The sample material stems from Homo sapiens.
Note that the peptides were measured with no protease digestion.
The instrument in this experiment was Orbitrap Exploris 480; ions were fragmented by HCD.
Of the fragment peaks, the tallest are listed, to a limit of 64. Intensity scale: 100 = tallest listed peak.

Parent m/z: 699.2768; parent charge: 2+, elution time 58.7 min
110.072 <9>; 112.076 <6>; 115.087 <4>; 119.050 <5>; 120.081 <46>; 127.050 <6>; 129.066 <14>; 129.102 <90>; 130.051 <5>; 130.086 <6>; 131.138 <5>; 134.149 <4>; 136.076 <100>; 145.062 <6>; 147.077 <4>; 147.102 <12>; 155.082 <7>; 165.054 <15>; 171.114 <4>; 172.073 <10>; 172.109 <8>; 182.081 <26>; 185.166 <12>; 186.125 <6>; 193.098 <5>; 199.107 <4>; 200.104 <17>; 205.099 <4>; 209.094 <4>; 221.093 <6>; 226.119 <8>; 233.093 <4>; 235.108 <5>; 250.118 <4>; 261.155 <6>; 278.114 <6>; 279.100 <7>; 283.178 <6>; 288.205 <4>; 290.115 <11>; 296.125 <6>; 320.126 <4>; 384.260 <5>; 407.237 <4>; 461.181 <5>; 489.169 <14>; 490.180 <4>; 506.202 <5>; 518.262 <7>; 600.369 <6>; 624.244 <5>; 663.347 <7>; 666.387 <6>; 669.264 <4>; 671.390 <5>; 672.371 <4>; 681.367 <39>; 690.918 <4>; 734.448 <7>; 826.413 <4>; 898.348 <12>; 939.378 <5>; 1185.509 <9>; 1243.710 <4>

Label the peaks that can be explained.
y1 +Y (182.081); y2 +N (296.125); b2 +YG (221.093); b3 +G (278.114); b6 +GGN (506.202); b7 +Y (669.264); b9 +ND (898.348); y2-NH3 (279.100); b6-NH3 (489.169); a2 (193.098); a3 (250.118); internal GGG (172.073); internal DFG (320.126); immonium F (120.081); immonium Y (136.076)

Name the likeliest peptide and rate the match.
* YGGGGNYNDFGNY (prob. 0.99)

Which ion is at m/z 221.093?
m/z 221.093 corresponds to b2, i.e. the first 2 residues (YG), charge 1+.